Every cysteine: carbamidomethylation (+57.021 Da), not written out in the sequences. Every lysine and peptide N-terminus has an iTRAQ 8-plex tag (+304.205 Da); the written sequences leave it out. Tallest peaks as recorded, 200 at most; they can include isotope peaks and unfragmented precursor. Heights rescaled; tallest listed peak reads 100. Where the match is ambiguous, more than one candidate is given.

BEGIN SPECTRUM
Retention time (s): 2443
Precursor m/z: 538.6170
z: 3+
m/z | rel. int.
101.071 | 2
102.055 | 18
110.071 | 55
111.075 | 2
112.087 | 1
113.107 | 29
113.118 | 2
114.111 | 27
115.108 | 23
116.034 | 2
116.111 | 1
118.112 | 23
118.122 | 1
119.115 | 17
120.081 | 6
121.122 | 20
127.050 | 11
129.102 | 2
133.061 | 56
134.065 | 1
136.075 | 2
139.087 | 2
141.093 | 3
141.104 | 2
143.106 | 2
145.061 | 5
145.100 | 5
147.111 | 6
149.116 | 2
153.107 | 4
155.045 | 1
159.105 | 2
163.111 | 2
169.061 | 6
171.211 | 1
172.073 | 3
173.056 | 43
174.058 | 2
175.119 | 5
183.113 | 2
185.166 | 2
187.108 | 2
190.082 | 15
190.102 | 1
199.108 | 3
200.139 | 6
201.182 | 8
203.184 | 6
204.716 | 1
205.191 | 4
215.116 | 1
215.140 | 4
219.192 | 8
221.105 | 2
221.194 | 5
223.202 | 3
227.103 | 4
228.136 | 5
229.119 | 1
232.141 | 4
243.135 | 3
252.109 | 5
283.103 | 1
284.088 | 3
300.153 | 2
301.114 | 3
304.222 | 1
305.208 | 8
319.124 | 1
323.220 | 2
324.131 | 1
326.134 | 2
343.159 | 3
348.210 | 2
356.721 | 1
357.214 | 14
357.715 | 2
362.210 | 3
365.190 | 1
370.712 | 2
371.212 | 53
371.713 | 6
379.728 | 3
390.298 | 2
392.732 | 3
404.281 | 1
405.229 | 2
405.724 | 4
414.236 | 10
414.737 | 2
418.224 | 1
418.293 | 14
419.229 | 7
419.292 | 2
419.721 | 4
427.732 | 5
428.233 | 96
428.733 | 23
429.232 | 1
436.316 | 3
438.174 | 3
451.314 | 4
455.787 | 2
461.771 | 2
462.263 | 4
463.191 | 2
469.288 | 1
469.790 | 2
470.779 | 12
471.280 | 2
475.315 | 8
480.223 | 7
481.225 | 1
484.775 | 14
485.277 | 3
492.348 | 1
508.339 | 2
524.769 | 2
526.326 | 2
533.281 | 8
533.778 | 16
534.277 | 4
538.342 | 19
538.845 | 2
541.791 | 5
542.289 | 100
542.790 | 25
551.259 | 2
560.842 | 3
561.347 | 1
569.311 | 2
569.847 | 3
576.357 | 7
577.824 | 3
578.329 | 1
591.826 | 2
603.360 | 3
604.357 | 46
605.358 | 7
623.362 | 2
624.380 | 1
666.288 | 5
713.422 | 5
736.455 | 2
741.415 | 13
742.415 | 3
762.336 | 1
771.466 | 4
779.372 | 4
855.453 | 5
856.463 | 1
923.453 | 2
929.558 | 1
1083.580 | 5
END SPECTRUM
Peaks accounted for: 133.061 y(1); 190.082 y(2); 319.124 y(3); 418.293 b(1); 475.315 b(2); 604.357 b(3); 741.415 b(4); 371.212 b(4)²⁺; 855.453 b(5); 428.233 b(5)²⁺; 484.775 b(6)²⁺; 1083.580 b(7); 542.289 b(7)²⁺; 591.826 b(8)²⁺; 172.073 y(2)-H2O; 173.056 y(2)-NH3; 301.114 y(3)-H2O; 362.210 b(4)-H2O²⁺; 419.229 b(5)-H2O²⁺; 419.721 b(5)-NH3²⁺; 533.281 b(7)-H2O²⁺; 533.778 b(7)-NH3²⁺; 390.298 a(1); 576.357 a(3); 713.422 a(4); 200.139 NI-CO internal; 215.140 LE-CO internal; 228.136 NI internal; 229.119 ID internal; 243.135 LE internal; 252.109 HN internal; 300.153 LEG internal; 324.131 GEH internal; 343.159 NID internal; 365.190 HNI internal; 438.174 GEHN internal; 102.055 imm(E); 110.071 imm(H); 113.107 tag reporter; 113.118 tag reporter; 114.111 tag reporter; 115.108 tag reporter; 116.111 tag reporter; 118.112 tag reporter; 118.122 tag reporter; 119.115 tag reporter; 121.122 tag reporter; 111.075 imm(H)+i; 134.065 y(1)+i; 174.058 y(2)-NH3+i; 371.713 b(4)²⁺+i; 419.292 b(1)+i; 428.733 b(5)²⁺+i; 429.232 b(5)²⁺+2i; 485.277 b(6)²⁺+i; 534.277 b(7)-NH3²⁺+i; 542.790 b(7)²⁺+i; 605.358 b(3)+i; 742.415 b(4)+i; 856.463 b(5)+i
Peptide: LGEHNIDVLEGN (prob. 99%)
Calculated mass: 1612.8364 Da
Precursor error: -4.4 ppm
Share of listed intensity explained: 73%
Taxon: Sus scrofa
Measured neutral mass: 1612.829 Da
Peptide ends: one end was not made by the enzyme
Order not fixed by the main ion series: none

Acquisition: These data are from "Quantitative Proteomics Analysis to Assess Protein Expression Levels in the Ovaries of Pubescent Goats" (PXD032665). This sample is of Capra hircus origin. Experimental condition: strain: Anhui white goat; material: ovary; itraq mix: prepubertal and pubertal ovaries. Digestion: trypsin. MS instrument: Q Exactive HF.